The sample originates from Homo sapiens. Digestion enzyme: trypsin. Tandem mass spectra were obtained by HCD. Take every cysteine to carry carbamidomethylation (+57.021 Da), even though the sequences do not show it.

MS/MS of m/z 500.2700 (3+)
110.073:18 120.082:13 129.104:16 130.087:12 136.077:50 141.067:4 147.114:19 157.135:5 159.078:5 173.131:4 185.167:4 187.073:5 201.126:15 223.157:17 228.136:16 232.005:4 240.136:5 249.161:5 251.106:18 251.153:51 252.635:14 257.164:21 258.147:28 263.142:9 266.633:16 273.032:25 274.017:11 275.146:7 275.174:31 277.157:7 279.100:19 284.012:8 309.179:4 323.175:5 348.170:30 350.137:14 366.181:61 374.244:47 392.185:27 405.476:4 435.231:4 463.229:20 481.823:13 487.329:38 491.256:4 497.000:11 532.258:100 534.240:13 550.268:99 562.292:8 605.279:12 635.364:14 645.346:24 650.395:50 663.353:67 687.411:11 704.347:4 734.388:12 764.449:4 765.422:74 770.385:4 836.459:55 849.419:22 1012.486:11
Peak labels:
| m/z | ion |
|---|---|
| 147.11 | y1 +K |
| 275.17 | y2 +Q |
| 374.24 | y3 +V |
| 487.33 | y4 +L |
| 650.40 | y5 +Y |
| 765.42 | y6 +N[Deamidated] |
| 836.46 | y7 +A |
| 251.15 | b2 +HL |
| 366.18 | b3 +D |
| 550.27 | b5 +PS |
| 663.35 | b6 +L |
| 734.39 | b7 +A |
| 849.42 | b8 +N[Deamidated] |
| 1012.49 | b9 +Y |
| 129.10 | y1-H2O |
| 130.09 | y1-NH3 |
| 257.16 | y2-H2O |
| 258.15 | y2-NH3 |
| 348.17 | b3-H2O |
| 532.26 | b5-H2O |
| 266.63 | b5-H2O++ |
| 645.35 | b6-H2O |
| 323.18 | b6-H2O++ |
| 223.16 | a2 |
| 159.08 | internal AN[Deamidated]-CO |
| 173.13 | internal SL-CO |
| 187.07 | internal AN[Deamidated] |
| 201.13 | internal SL |
| 228.14 | internal VQ |
| 249.16 | internal YL-CO |
| 251.11 | internal N[Deamidated]Y-CO |
| 277.16 | internal YL |
| 279.10 | internal N[Deamidated]Y |
| 350.14 | internal AN[Deamidated]Y |
| 392.19 | internal N[Deamidated]YL |
| 491.26 | internal N[Deamidated]YLV |
| 110.07 | immonium H |
| 136.08 | immonium Y |
Proposed sequence: HLDPSLAN[Deamidated]YLVQK 99%
Formula: C68H107N17O21 | Monoisotopic mass: 1497.7827 Da | Error: +3.6 ppm | Intensity explained: 83% | Bond coverage: 10 of 12 | From protein: Histone-lysine N-methyltransferase SUV39H1 (SUV39H1, O43463) | Protein positions: 109-121 | Species: Homo sapiens | Residues the ladder does not order: H1-L2, P4-S5